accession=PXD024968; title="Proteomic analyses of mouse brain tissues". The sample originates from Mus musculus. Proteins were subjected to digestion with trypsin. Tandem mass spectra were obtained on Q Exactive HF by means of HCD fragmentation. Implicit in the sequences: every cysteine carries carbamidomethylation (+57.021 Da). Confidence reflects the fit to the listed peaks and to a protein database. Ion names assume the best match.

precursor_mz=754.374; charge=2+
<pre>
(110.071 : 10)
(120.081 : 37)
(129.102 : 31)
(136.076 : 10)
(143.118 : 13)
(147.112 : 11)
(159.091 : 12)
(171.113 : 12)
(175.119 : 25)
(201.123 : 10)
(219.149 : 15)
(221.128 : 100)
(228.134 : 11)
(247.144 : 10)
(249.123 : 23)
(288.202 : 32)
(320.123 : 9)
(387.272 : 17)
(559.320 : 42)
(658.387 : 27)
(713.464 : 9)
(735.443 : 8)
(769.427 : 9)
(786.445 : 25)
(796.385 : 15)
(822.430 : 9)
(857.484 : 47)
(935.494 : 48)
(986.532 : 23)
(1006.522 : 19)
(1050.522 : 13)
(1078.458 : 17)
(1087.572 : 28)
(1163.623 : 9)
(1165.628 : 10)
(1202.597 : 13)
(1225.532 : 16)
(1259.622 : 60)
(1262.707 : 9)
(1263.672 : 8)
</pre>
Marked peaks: 175.12 -> y(1); 288.20 -> y(2); 387.27 -> y(3); 559.32 -> y(5); 658.39 -> y(6); 786.45 -> y(7); 857.48 -> y(8); 986.53 -> y(9); 1087.57 -> y(10); 1202.60 -> y(11); 1259.62 -> y(12); 249.12 -> b(2); 769.43 -> y(7)-NH3; 221.13 -> a(2); 228.13 -> internal QV; 320.12 -> internal FGD; 120.08 -> imm F
Putative peptide: TFGDTEAQVGDVLR
Probability: 99%
Modified residues: none
Molecular formula: C64H102N18O24
Share of listed intensity explained: 62%
Cleavages seen: 11 of 13
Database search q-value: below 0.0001
Protein's organism: Mus musculus